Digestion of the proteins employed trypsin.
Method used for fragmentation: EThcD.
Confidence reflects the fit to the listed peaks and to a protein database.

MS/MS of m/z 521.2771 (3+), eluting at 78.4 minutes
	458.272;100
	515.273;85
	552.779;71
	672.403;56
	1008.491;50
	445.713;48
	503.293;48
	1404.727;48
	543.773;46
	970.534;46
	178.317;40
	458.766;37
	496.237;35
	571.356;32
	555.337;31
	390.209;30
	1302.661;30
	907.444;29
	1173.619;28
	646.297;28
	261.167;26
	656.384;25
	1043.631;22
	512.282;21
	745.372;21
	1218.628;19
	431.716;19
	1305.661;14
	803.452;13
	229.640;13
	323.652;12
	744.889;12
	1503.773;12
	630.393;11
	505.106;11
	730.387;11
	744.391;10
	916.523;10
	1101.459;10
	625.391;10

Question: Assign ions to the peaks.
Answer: 458.27 y4+, 229.64 y4++, 571.36 y5+, 672.40 y6+, 916.52 y8+, 458.77 y8++, 555.34 z5+, 656.38 z6+, 803.45 z7+, 1173.62 z10+, 1302.66 z11+, 646.30 b5+, 323.65 b5++, 445.71 b7++, 496.24 b8++, 552.78 b9++, 261.17 c2+, 390.21 c3+, 503.29 c4+, 907.44 c7+, 1008.49 c8+, 1218.63 c10+, 1305.66 c11+, 1404.73 c12+, 543.77 b9-H2O++, 515.27 parent-H2O+++

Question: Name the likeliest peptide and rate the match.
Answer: SRELC[Carbamidomethyl]PFTLPSVR
How sure: high